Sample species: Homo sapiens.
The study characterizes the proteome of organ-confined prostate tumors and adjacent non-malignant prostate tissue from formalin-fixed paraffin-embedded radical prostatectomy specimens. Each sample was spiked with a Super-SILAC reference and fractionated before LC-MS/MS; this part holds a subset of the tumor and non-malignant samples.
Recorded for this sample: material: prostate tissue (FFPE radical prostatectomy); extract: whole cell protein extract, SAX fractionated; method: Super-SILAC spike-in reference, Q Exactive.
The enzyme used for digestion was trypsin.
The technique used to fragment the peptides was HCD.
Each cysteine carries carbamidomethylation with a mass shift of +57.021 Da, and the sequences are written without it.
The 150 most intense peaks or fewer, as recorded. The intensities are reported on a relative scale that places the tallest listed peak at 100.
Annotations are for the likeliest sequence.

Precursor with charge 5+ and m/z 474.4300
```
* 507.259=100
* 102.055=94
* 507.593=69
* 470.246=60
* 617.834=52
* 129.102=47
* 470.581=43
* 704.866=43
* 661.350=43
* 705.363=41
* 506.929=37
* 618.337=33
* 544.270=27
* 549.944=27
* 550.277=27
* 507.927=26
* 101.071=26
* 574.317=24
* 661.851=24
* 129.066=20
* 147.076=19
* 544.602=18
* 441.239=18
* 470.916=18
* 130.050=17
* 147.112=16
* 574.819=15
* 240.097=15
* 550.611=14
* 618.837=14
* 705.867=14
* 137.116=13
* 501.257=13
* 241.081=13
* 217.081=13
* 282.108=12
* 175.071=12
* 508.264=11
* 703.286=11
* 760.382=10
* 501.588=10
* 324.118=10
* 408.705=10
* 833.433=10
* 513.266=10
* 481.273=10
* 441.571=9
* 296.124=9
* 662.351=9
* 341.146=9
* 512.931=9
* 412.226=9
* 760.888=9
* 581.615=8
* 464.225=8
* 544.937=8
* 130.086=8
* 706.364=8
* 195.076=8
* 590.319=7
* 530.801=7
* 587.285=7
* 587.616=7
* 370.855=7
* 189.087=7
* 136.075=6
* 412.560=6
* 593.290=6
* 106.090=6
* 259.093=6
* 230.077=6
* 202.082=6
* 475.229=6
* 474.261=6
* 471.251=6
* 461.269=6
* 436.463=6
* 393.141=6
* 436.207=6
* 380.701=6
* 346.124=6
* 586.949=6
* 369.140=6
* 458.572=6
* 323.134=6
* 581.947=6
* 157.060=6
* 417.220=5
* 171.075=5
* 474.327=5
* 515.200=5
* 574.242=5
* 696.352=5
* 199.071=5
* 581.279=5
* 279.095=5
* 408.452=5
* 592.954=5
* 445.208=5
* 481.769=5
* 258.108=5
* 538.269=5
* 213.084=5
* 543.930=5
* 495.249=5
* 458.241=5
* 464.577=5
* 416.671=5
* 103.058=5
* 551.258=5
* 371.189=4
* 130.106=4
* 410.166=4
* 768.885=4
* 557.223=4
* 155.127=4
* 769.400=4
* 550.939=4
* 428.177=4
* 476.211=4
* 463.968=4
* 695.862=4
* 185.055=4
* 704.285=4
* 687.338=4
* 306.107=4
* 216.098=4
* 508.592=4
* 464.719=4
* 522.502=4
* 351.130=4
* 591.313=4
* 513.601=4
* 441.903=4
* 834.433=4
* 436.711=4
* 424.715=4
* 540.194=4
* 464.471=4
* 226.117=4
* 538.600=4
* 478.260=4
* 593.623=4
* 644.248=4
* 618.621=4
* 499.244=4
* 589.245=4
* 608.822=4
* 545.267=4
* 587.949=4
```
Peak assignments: 101.071 imm(Q), 102.055 imm(E), 103.058 imm(E) 13C, 129.102 y(1)-H2O, 130.086 y(1)-NH3, 130.106 y(1)-H2O 13C, 147.112 y(1), 171.075 b(3)-NH3^2+, 202.082 a(2), 230.077 b(2), 341.146 b(3)-NH3, 346.124 internal SEE, 408.705 y(7)-NH3^2+, 412.226 y(11)^3+, 412.560 y(11)^3+ 13C, 416.671 b(7)^2+, 417.220 y(7)^2+, 428.177 b(4)-NH3, 441.239 y(12)^3+, 441.571 y(12)^3+ 13C, 441.903 y(12)^3+ 13C2, 445.208 b(4), 461.269 y(4), 470.246 y(13)^3+, 470.581 y(13)^3+ 13C, 470.916 y(13)^3+ 13C2, 471.251 y(13)^3+ 13C3, 481.273 y(8)^2+, 512.931 y(14)^3+, 513.266 y(14)^3+ 13C, 513.601 y(14)^3+ 13C2, 530.801 y(9)^2+, 557.223 b(5)-NH3, 574.242 b(5), 574.317 y(10)^2+, 574.819 y(10)^2+ 13C, 590.319 y(5), 608.822 y(11)-H2O^2+, 617.834 y(11)^2+, 618.337 y(11)^2+ 13C, 618.837 y(11)^2+ 13C2, 661.350 y(12)^2+, 661.851 y(12)^2+ 13C, 662.351 y(12)^2+ 13C2, 695.862 y(13)-H2O^2+, 696.352 y(13)-NH3^2+, 703.286 b(6), 704.285 b(6) 13C, 704.866 y(13)^2+, 705.363 y(13)^2+ 13C, 705.867 y(13)^2+ 13C2, 706.364 y(13)^2+ 13C3, 760.382 y(14)-NH3^2+, 760.888 y(14)-NH3^2+ 13C, 768.885 y(14)^2+, 833.433 y(7), 834.433 y(7) 13C
Interpretation: NDKSEEEQSSSSVKKDETNVK (99%)
Modified residues: none | Molecular formula: C94H158N28O43 | Mass error: +4.2 ppm | Cleavages seen: 15 of 20 | Species: Homo sapiens | Order taken from the database: N1-D2, K3-S4, K15-D16, T18-V20